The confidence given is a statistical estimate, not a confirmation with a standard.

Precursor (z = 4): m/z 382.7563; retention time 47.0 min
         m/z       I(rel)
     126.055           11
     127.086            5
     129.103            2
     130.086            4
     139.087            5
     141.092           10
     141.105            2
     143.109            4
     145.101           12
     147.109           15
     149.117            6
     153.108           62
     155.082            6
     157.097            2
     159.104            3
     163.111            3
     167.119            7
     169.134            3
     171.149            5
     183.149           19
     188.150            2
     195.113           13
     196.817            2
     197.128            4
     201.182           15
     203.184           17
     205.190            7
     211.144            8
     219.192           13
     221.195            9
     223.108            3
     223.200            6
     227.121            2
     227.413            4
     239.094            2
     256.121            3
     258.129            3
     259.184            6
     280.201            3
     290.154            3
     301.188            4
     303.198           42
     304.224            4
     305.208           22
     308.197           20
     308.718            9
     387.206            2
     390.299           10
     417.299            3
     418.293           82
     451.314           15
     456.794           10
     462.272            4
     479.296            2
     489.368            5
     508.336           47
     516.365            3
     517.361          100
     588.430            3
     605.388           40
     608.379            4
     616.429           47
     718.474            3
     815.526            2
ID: (+304.21)-IVVPPLPGK(+304.21) (prob. 0.99)
Modified residues: an iTRAQ 8-plex tag on the N-terminus and an iTRAQ 8-plex tag on K9 | Mass error: -3.2 ppm | Backbone bonds with an ion: 8 of 8 | Order not fixed by the main ion series: none
Fragment matches:
517.361  b2
418.293  b1
616.429  b3
508.336  y2
303.198  y3^2+
605.388  y3
305.208  cleaved tag
308.197  int PPL
183.149  int PL-28
451.314  y1
195.113  int PP
456.794  y6^2+
390.299  a1
211.144  int PL
167.119  int PP-28
155.082  int PG
489.368  a2
127.086  int PG-28
462.272  int PPLPG
197.128  int VP
588.430  a3
718.474  y4
169.134  int VP-28
815.526  y5

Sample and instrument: The sample comes from Capra hircus. Sample details: strain: Anhui white goat; material: ovary; itraq mix: prepubertal and pubertal ovaries. Proteolytic enzyme: trypsin. Spectra from Q Exactive HF.